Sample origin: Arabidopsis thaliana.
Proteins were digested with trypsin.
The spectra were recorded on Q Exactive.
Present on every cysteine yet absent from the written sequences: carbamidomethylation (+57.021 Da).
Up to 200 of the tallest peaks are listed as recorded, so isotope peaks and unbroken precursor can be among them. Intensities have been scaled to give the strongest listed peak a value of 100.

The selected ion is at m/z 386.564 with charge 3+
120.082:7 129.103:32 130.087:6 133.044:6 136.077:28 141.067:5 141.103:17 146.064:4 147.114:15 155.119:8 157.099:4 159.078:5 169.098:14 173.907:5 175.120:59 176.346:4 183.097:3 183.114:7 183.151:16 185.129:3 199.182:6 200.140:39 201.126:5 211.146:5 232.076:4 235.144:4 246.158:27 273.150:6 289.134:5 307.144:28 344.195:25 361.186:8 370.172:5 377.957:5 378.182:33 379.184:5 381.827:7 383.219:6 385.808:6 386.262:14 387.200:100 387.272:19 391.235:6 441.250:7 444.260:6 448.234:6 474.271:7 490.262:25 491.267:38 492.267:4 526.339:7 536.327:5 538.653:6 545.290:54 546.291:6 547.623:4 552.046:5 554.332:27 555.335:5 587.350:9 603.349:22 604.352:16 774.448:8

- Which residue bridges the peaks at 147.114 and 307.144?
  The residue mass of cysteine (C) with carbamidomethylation is 160.031, which matches the gap of 160.030.

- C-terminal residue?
  It is lysine (K).

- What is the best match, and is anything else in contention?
  KSAGPLIIACK (99%)

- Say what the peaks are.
  129.103: y1-H2O
130.087: y1-NH3
133.044: imm(C(cam))
147.114: y1
289.134: y2-H2O
307.144: y2
344.195: b4
378.182: y3
379.184: y3 iso1
441.250: b5
491.267: y4
492.267: y4 iso1
526.339: a6
536.327: b6-H2O
554.332: b6
555.335: b6 iso1

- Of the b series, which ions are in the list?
  b4, b5 and b6.

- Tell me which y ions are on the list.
  y1, y2, y3 and y4.